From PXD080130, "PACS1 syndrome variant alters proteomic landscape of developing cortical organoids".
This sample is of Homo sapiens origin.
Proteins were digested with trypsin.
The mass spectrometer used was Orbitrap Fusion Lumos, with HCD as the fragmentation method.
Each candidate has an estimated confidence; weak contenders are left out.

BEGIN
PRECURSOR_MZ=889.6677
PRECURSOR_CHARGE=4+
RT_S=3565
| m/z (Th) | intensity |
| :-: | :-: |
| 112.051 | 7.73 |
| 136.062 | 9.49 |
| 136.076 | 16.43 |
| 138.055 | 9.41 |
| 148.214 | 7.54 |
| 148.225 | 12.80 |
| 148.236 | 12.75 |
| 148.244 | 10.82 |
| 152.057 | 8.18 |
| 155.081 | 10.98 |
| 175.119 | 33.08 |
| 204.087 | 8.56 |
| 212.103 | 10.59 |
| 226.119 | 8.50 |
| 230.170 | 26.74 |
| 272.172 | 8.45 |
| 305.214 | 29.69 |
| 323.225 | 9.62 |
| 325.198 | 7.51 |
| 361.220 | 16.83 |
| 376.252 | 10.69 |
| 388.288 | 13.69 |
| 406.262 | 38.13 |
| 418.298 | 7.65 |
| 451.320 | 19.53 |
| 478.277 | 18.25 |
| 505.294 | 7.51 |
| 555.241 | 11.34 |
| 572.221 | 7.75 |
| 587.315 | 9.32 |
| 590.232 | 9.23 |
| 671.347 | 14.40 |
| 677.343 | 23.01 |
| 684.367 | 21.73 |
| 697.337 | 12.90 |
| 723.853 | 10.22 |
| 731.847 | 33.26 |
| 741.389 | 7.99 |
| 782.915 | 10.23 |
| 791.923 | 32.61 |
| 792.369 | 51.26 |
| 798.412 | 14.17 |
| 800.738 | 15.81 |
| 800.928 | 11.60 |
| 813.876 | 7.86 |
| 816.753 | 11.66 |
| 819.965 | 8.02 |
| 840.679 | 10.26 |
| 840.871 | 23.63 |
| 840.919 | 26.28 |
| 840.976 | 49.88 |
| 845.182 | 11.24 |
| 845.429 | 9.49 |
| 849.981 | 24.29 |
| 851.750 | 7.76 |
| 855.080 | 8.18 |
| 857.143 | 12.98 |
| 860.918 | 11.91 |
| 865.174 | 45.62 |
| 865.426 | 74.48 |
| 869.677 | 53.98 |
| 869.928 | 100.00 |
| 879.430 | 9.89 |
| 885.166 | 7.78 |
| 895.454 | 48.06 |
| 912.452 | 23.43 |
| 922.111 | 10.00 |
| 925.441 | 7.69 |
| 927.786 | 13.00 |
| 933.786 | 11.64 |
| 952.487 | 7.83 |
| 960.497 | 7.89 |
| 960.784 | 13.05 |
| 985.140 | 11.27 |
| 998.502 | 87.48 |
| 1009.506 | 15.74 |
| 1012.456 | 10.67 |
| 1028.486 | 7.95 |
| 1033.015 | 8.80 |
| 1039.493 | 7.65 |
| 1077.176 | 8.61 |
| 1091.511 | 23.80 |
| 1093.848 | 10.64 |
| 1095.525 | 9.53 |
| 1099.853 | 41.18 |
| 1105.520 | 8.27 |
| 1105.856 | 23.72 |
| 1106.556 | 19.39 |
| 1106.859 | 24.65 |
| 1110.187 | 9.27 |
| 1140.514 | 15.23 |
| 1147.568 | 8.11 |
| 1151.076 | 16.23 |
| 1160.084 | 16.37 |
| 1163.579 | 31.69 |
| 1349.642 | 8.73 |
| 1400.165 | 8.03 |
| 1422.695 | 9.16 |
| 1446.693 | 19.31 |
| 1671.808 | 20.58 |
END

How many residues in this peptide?
Residue count: 32.

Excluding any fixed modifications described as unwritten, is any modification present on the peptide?
Yes. The peptide carries the following: a TMTpro tag on the N-terminus and phosphorylation on S11.

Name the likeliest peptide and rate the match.
(+304.21)-AEGDDYGQPRS(+79.97)PARPQPGEGPGGPGGPPEVSR
Probability correct: 99%
Runners-up: none

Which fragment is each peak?
136.076: imm(Y), 175.119: y(1), 212.103: int(GPG), 305.214: cleaved tag, 325.198: int(PAR), 361.220: y(3), 376.252: b(1), 505.294: b(2), 587.315: y(5), 677.343: b(4), 684.367: y(6), 697.337: b(10) 2+, 723.853: y(16) 2+, 731.847: b(11)-H3PO4 2+, 741.389: y(7), 792.369: b(5), 798.412: y(8), 865.174: prec-H3PO4 4+, 865.426: prec-H3PO4 4+ 13C, 885.166: prec-H2O 4+, 922.111: y(27) 3+, 952.487: y(10), 998.502: y(21) 2+, 1009.506: y(11), 1012.456: b(7), 1033.015: y(22)-H3PO4 2+, 1106.556: y(12), 1140.514: b(8), 1163.579: y(13), 1349.642: y(15), 1446.693: y(16), 1671.808: y(18)

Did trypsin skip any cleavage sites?
1: after R10.